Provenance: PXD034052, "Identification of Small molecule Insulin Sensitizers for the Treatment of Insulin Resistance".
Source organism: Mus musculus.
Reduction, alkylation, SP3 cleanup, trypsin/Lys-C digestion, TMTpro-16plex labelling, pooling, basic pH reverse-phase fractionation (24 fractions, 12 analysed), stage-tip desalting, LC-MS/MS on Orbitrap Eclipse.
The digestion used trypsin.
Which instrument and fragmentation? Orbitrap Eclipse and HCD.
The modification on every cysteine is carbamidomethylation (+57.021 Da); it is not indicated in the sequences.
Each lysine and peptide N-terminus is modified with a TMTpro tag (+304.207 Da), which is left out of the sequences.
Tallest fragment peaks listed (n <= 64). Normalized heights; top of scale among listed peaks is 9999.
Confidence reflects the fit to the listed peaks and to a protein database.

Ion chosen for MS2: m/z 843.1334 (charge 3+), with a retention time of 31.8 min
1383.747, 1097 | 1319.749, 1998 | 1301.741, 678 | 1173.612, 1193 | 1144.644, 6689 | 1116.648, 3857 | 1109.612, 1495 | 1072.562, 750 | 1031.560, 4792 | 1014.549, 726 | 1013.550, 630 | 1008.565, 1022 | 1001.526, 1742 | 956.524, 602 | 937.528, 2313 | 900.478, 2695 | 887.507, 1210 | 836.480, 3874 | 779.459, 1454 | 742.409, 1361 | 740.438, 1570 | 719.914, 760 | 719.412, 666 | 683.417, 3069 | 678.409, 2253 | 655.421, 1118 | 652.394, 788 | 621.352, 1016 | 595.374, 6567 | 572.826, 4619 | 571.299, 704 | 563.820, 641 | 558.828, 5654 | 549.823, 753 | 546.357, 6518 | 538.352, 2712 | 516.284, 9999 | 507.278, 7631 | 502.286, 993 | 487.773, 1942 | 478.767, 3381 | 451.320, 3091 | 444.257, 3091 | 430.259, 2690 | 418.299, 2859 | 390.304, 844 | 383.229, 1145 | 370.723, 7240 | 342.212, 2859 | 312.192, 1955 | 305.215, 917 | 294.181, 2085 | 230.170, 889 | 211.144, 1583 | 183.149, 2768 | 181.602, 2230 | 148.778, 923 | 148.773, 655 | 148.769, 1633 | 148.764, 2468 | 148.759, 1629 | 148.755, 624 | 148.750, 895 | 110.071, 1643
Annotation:
y1 +K 451.320
y2 +S 538.352
y3 +G 595.374
y4 +M[Oxidation] 742.409
y6 +GT 900.478
y7 +T 1001.526
y8 +A 1072.562
y9 +T 1173.612
y11 +PI 1383.747
b1 +I 418.299
b2 +Q 546.357
b3 +H 683.417
b3 2+ 342.212
b4 +G 740.438
b4 2+ 370.723
b5 +F 887.507
b5 2+ 444.257
b6 2+ +S 487.773
b7 +G 1031.560
b7 2+ 516.284
b8 +I 1144.644
b8 2+ 572.826
b9 2+ +P 621.352
y4-CH4SO 678.409
y5-CH4SO 779.459
y6-CH4SO 836.480
y7-CH4SO 937.528
y8-CH4SO 1008.565
y9-CH4SO 1109.612
y11-CH4SO 1319.749
b6-H2O 956.524
b6-H2O 2+ 478.767
b7-H2O 1013.550
b7-H2O 2+ 507.278
b8-H2O 2+ 563.820
b11-H2O 2+ 719.412
a1 390.304
a3 655.421
a8 1116.648
int IP-CO 183.149
int IP 211.144
int PIT-H2O 294.181
int PIT 312.192
int PITA 383.229
immonium H 110.071
intact tag 305.215
b11-H2O 2+ isotope 719.914
b7-H2O isotope 1014.549
Top hit: IQHGFSGIPITATGTM[Oxidation]GSK
Confidence: 99%
Modifications: oxidation on M16
Calculated mass: 2526.3761 Da
From protein: Inosine-5'-monophosphate dehydrogenase 1 (Impdh1, P50096)
Position in protein: 135-153
Taxon: Mus musculus
Measured neutral mass: 2526.378 Da